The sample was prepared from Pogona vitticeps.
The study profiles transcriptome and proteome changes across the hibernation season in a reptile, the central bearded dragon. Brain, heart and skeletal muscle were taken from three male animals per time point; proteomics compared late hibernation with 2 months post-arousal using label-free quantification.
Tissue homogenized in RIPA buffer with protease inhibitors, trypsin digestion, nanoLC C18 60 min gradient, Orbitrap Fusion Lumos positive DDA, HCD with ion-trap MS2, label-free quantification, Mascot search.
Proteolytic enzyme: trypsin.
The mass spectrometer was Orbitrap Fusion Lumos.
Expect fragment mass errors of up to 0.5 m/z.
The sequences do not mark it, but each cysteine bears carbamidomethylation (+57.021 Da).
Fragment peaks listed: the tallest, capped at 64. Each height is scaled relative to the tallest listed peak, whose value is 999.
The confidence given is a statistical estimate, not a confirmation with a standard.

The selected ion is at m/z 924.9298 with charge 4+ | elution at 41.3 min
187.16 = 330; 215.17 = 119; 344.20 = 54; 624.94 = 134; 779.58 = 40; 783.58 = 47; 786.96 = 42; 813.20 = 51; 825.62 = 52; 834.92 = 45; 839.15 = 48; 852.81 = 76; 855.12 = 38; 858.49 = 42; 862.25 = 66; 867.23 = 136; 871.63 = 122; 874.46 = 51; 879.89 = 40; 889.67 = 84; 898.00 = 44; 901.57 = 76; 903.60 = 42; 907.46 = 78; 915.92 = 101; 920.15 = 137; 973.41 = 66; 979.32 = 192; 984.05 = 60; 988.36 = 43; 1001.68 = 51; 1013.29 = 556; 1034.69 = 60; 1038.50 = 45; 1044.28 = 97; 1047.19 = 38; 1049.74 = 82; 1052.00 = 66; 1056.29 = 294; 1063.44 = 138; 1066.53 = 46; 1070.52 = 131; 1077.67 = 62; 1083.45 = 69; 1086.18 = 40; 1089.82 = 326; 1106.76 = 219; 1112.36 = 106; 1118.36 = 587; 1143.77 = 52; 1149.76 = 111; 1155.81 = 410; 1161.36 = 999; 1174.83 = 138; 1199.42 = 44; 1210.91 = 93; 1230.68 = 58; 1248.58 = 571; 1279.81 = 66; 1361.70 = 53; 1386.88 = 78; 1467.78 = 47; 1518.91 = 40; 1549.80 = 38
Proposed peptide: TIESTETYSQHAHSVGGSSSTSTIPICRTSEEEK
Assignment confidence: confident, 99%
Lower-ranked matches: n/a
PTMs: only the fixed ones
Chemical formula: C151H242N44O62S
Theoretical neutral mass: 3695.6857 Da
Protein match: Sorbin and SH3 domain-containing protein 2 isoform X1 (SORBS2, A0ABM5GIG9)
Protein positions: 498-531
Measured neutral mass: 3695.690 Da
Stretches of unproven order: S9-H11, V15-T21, P25-I26, C27-K34
What each peak is:
ion	m/z
y8	1038.50
y10	1248.58
y11	1361.70
y13	1549.80
y20²⁺	1063.44
y21²⁺	1106.76
y22²⁺	1174.83
y23²⁺	1210.91
y26²⁺	1386.88
y27³⁺	979.32
y28²⁺	1518.91
y29³⁺	1056.29
y30³⁺	1089.82
y33³⁺	1199.42
b2	215.17
b3	344.20
b14²⁺	786.96
b22²⁺	1118.36
y10-H2O	1230.68
y32-H2O³⁺	1155.81
b8-H2O	907.46
a2	187.16
y10²⁺ or b18³⁺	624.94
y19²⁺ or y28³⁺	1013.29